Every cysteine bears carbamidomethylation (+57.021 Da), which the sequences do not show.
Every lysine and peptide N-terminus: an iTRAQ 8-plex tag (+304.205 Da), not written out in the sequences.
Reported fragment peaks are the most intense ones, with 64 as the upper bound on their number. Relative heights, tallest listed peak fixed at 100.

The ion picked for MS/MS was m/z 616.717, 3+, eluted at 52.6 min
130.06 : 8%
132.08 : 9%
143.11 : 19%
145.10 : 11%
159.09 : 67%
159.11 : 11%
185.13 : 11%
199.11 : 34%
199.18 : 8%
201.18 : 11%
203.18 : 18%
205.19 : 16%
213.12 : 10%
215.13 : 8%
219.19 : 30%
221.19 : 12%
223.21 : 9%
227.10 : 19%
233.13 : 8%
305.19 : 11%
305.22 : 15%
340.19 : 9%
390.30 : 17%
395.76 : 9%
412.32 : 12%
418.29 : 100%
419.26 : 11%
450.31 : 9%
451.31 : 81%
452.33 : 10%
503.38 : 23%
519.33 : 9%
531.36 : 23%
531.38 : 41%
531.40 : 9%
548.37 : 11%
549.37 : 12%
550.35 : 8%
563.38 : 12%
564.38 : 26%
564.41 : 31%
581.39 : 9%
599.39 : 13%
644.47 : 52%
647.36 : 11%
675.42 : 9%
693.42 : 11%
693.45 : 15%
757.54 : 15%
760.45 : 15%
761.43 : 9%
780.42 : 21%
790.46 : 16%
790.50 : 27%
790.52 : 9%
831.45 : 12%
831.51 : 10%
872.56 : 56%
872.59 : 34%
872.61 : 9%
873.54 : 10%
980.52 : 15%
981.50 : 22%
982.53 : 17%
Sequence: LLLIDWPELK
Reliability: confident, 99%
Next best: -
Elemental formula: C75[13C]14H146N18[15N]2O21
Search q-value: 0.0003
From protein: SMC hinge domain-containing protein (SMCHD1, A0ABI7WCF7)
Protein positions: 1254-1263
Protein's organism: Felis catus
Residues whose order the peaks leave open: none
Peak identities:
130.06 : 8% (?)
132.08 : 9% (?)
143.11 : 19% (?)
145.10 : 11% (?)
159.09 : 67% (immonium W)
159.11 : 11% (?)
185.13 : 11% (?)
199.11 : 34% (?)
199.18 : 8% (?)
201.18 : 11% (?)
203.18 : 18% (?)
205.19 : 16% (?)
213.12 : 10% (?)
215.13 : 8% (?)
219.19 : 30% (?)
221.19 : 12% (?)
223.21 : 9% (?)
227.10 : 19% (?)
233.13 : 8% (?)
305.19 : 11% (?)
305.22 : 15% (tag ion)
340.19 : 9% (internal-PEL)
390.30 : 17% (a1)
395.76 : 9% (y4^2+)
412.32 : 12% (?)
418.29 : 100% (b1)
419.26 : 11% (?)
450.31 : 9% (?)
451.31 : 81% (y1)
452.33 : 10% (?)
503.38 : 23% (a2)
519.33 : 9% (?)
531.36 : 23% (?)
531.38 : 41% (b2)
531.40 : 9% (?)
548.37 : 11% (?)
549.37 : 12% (?)
550.35 : 8% (?)
563.38 : 12% (?)
564.38 : 26% (?)
564.41 : 31% (y2)
581.39 : 9% (?)
599.39 : 13% (?)
644.47 : 52% (b3)
647.36 : 11% (?)
675.42 : 9% (?)
693.42 : 11% (?)
693.45 : 15% (y3)
757.54 : 15% (b4)
760.45 : 15% (?)
761.43 : 9% (?)
780.42 : 21% (?)
790.46 : 16% (?)
790.50 : 27% (y4)
790.52 : 9% (?)
831.45 : 12% (?)
831.51 : 10% (?)
872.56 : 56% (?)
872.59 : 34% (b5)
872.61 : 9% (?)
873.54 : 10% (?)
980.52 : 15% (?)
981.50 : 22% (?)
982.53 : 17% (?)

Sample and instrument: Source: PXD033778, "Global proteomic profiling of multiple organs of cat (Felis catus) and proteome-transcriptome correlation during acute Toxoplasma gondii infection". The specimen is from Felis catus. Conditions of this sample: time: 7 days post-infection. The peptides come from proteins digested with trypsin. MS used: TripleTOF 5600.